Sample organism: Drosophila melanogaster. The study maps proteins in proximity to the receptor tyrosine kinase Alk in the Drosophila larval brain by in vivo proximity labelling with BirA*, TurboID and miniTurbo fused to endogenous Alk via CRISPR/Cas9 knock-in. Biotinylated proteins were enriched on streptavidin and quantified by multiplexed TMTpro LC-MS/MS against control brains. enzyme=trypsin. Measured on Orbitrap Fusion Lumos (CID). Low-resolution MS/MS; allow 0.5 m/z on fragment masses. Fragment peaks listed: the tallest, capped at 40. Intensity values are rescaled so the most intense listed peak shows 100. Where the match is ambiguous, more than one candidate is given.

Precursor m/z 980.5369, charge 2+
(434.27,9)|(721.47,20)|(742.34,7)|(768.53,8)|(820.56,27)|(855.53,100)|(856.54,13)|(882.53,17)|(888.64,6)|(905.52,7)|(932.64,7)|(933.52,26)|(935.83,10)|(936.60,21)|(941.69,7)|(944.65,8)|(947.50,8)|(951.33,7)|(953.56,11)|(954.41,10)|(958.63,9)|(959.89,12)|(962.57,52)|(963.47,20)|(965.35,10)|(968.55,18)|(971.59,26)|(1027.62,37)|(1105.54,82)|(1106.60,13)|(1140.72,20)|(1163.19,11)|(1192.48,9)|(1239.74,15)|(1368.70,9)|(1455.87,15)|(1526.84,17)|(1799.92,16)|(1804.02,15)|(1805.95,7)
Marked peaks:
855.53  y8
1105.54  b8
962.57  a7
1027.62  y10
820.56  b5
971.59  parent-H2O^2
933.52  b6
1140.72  y11
721.47  b4
1526.84  y15
1455.87  y14
1239.74  y12
856.54  y8+i
1106.60  b8+i
953.56  y9-NH3
1368.70  y13
434.27  b1
768.53  y7
905.52  a6
Possible peptides:
- (+304.21)-EASEVIGDSPAALQLR	very high
Modified residues: a TMTpro tag on the N-terminus | Elemental formula: C78[13C]7H143N21[15N]2O29 | Explained intensity: 68% | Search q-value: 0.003 | Order not fixed by the main ion series: G7-D8, P10-R16